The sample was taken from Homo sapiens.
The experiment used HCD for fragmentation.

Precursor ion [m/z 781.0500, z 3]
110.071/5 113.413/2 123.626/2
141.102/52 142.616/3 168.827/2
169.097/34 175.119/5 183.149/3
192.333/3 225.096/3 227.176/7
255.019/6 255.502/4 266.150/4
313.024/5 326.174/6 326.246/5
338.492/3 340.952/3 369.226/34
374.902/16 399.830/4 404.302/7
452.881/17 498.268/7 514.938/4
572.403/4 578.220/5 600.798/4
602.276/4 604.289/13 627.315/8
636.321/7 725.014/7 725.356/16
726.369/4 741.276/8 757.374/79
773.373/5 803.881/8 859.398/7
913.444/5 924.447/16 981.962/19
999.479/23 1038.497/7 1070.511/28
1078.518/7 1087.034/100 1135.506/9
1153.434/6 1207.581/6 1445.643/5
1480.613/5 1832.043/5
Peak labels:
ion	m/z
y1	175.12
y3	369.23
y4	498.27
y5	627.32
y6	726.37
y9	999.48
y10	1070.51
y11	1207.58
y11++	604.29
y15++	803.88
y17++	924.45
y18++	981.96
y19++	1038.50
y20++	1087.03
y21+++	757.37
b2	169.10
b3	266.15
b12++	636.32
y16-NH3++	859.40
y20-NH3++	1078.52
b18-H2O++	913.44
a2	141.10
internal PID	326.17
Imm-H	110.07
Peptide matches: {"APPIDLQAEAQHASGEVEEPPR": "99%"}
Modifications: none
Formula: C100H157N29O36
Error: -2.7 ppm
Explained intensity: 72%
Cleavages seen: 14 of 21
Source protein: DNA-directed RNA polymerase II subunit RPB2 (POLR2B, P30876)
Measured neutral mass: 2340.128 Da